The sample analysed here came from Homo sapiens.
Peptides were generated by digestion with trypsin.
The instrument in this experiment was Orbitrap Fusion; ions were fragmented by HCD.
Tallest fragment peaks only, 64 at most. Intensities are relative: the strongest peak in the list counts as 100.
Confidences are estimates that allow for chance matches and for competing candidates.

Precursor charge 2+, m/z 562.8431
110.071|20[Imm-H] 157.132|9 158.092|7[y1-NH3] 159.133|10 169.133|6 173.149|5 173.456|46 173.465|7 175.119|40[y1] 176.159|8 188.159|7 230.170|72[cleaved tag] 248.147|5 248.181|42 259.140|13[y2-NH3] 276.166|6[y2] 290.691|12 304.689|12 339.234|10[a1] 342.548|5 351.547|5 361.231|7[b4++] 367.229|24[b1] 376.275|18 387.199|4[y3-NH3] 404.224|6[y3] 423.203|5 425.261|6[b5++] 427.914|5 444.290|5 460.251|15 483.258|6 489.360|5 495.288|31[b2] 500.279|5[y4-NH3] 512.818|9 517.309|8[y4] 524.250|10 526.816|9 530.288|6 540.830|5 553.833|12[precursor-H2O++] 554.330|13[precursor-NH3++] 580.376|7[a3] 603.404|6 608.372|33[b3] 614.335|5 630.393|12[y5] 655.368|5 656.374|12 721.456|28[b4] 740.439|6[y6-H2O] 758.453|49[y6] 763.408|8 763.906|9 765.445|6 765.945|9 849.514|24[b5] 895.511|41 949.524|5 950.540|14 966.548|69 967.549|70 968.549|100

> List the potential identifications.
[TMT6plex]-HQILQTR (near certain, 99%)

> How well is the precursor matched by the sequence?
Referenced to the computed m/z of 562.8405, the error is +4.6 ppm.

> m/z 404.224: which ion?
m/z 404.224 corresponds to y3, i.e. the last 3 residues (QTR), charge 1+.

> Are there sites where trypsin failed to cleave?
There are none.